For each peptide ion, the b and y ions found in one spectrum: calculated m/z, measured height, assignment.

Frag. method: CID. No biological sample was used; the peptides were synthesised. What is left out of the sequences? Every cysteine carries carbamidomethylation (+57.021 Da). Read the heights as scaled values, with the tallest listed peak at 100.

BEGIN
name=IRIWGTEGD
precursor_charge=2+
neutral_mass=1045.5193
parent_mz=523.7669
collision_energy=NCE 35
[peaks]
191.07 / 37.5 y2+
270.19 / 29.2 b2+
320.11 / 25.0 y3+
383.28 / 37.5 b3+
421.16 / 37.5 y4+
428.74 / 12.5 b7++
457.25 / 37.5 b8++
467.22 / 8.3 y8++
478.18 / 75.0 y5+
569.36 / 95.8 b4+
626.38 / 25.0 b5+
664.26 / 41.7 y6+
727.42 / 62.5 b6+
777.34 / 29.2 y7+
856.47 / 100.0 b7+
913.49 / 20.8 b8+
END

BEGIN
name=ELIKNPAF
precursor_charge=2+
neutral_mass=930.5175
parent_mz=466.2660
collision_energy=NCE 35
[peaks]
166.09 / 100.0 y1+
237.12 / 1.9 y2+
243.13 / 14.8 b2+
334.18 / 27.8 y3+
345.20 / 18.5 y6++
348.21 / 7.4 b6++
356.22 / 5.6 b3+
383.73 / 40.7 b7++
401.74 / 3.7 y7++
448.22 / 68.5 y4+
484.31 / 1.9 b4+
576.31 / 55.6 y5+
598.36 / 3.7 b5+
689.40 / 31.5 y6+
766.45 / 40.7 b7+
END

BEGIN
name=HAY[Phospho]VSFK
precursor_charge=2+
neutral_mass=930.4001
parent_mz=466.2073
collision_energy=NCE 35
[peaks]
147.11 / 15.0 y1+
209.10 / 41.0 b2+
276.10 / 6.0 b4++
294.18 / 20.0 y2+
319.62 / 3.0 b5++
381.21 / 18.0 y3+
393.15 / 3.0 b6++
397.68 / 2.0 y6++
452.13 / 23.0 b3+
480.28 / 10.0 y4+
551.20 / 21.0 b4+
638.23 / 23.0 b5+
723.31 / 88.0 y5+
785.30 / 46.0 b6+
794.35 / 100.0 y6+
END

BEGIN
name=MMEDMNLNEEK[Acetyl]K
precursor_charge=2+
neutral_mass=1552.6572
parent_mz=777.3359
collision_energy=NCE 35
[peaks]
263.09 / 12.0 b2+
317.22 / 19.0 y2+
392.13 / 13.0 b3+
446.26 / 18.0 y3+
458.74 / 1.0 y7++
507.16 / 21.0 b4+
524.26 / 4.0 y8++
575.30 / 31.0 y4+
581.77 / 1.0 y9++
638.20 / 22.0 b5+
646.30 / 29.0 y10++
689.35 / 100.0 y5+
704.28 / 3.0 b11++
711.82 / 23.0 y11++
752.24 / 22.0 b6+
802.43 / 41.0 y6+
865.33 / 30.0 b7+
916.47 / 73.0 y7+
979.37 / 11.0 b8+
1047.51 / 43.0 y8+
1108.41 / 13.0 b9+
1162.54 / 50.0 y9+
1237.45 / 11.0 b10+
1291.58 / 58.0 y10+
1407.56 / 31.0 b11+
1422.62 / 3.0 y11+
END

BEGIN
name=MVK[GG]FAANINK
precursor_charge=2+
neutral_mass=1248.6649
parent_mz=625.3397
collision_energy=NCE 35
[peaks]
231.12 / 4.0 b2+
261.16 / 10.0 y2+
374.24 / 6.0 y3+
473.25 / 49.0 b3+
488.28 / 16.0 y4+
510.29 / 100.0 y8++
559.32 / 33.0 y5+
620.32 / 1.0 b4+
630.36 / 6.0 y6+
691.36 / 11.0 b5+
762.40 / 9.0 b6+
777.43 / 75.0 y7+
876.44 / 4.0 b7+
989.52 / 11.0 b8+
1019.56 / 21.0 y8+
1103.57 / 6.0 b9+
1118.63 / 1.0 y9+
END

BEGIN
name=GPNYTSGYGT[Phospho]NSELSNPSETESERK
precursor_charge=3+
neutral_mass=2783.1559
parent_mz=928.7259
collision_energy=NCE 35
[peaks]
269.12 / 1.5 b3+
303.21 / 7.7 y2+
324.67 / 1.5 y5++
375.19 / 6.2 y6++
432.26 / 15.4 y3+
439.71 / 6.2 y7++
483.23 / 10.8 y8++
519.29 / 18.5 y4+
531.76 / 63.1 y9++
533.24 / 13.9 b5+
588.78 / 23.1 y10++
620.27 / 7.7 b6+
632.29 / 36.9 y11++
648.33 / 10.8 y5+
677.29 / 12.3 b7+
688.84 / 20.0 y12++
749.38 / 33.8 y6+
753.36 / 18.5 y13++
796.87 / 27.7 y14++
840.35 / 18.5 b8+
853.90 / 46.2 y15++
878.42 / 27.7 y7+
897.37 / 27.7 b9+
944.40 / 4.6 y16++
965.45 / 15.4 y8+
972.91 / 26.2 y17++
1054.44 / 23.1 y18++
1062.51 / 38.5 y9+
1078.39 / 13.9 b10+
1082.96 / 66.2 y19++
1126.47 / 100.0 y20++
1176.55 / 7.7 y10+
1192.43 / 6.2 b11+
1258.53 / 15.4 y22++
1263.58 / 9.2 y11+
1279.46 / 4.6 b12+
1315.55 / 24.6 y23++
1319.53 / 3.1 b24++
1364.07 / 4.6 y24++
1376.67 / 7.7 y12+
1408.51 / 6.2 b13+
1521.59 / 3.1 b14+
1592.74 / 1.5 y14+
1608.62 / 3.1 b15+
1706.78 / 4.6 y15+
1722.66 / 4.6 b16+
END

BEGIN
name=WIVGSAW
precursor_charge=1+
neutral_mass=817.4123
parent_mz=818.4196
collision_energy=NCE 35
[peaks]
276.13 / 5.0 y2+
300.17 / 9.0 b2+
363.17 / 3.0 y3+
399.24 / 7.0 b3+
420.19 / 16.0 y4+
456.26 / 12.0 b4+
519.26 / 74.0 y5+
543.29 / 20.0 b5+
614.33 / 100.0 b6+
632.34 / 5.0 y6+
END